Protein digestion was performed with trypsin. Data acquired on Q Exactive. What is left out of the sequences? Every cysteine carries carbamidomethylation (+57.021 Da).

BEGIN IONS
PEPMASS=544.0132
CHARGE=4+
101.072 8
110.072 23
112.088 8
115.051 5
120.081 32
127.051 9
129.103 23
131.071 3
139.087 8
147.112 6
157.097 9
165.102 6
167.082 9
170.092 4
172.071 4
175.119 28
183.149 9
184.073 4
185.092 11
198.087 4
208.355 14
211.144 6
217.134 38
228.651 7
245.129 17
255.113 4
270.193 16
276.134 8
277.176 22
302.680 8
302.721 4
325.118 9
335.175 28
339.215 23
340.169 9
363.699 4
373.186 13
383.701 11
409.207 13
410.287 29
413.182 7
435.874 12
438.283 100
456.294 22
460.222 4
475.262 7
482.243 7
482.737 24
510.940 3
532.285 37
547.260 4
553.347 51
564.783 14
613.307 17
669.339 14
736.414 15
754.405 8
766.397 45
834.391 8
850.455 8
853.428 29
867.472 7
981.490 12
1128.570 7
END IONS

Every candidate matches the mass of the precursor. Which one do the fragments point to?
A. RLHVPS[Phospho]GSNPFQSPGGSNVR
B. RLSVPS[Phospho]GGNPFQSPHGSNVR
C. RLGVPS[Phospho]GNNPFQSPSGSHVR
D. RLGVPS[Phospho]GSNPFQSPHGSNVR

RLSVPS[Phospho]GGNPFQSPHGSNVR, option B. The number of matched b and y ions is 4 for A, 19 for B, 2 for C and 15 for D.

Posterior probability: 95%
Alternative assignments: RLS[Phospho]VPSGGNPFQSPHGSNVR (5%)
What each peak is under the best match: 101.072 [Imm-Q], 110.072 [Imm-H], 112.088 [Imm-R-NH3], 115.051 [internal GG], 120.081 [Imm-F], 157.097 [internal SP-CO], 167.082 [internal SP-H2O], 172.071 [internal GN], 175.119 [y1], 185.092 [internal SP], 217.134 [internal PF-CO], 228.651 [b4++], 245.129 [internal PF], 270.193 [b2], 276.134 [internal FQ], 277.176 [b5++], 335.175 [y6++], 339.215 [b3-H2O], 373.186 [internal PFQ], 383.701 [y7++], 409.207 [y11+++], 438.283 [b4-H2O], 456.294 [b4], 460.222 [internal PFQS], 475.262 [y4], 482.243 [y9-H2O++], 482.737 [y9-NH3++], 532.285 [y5], 553.347 [b5], 564.783 [y10++], 613.307 [y11++], 669.339 [y6], 736.414 [b8-H3PO4], 766.397 [y7], 834.391 [b8], 850.455 [b9-H3PO4], 853.428 [y8], 981.490 [y9], 1128.570 [y10]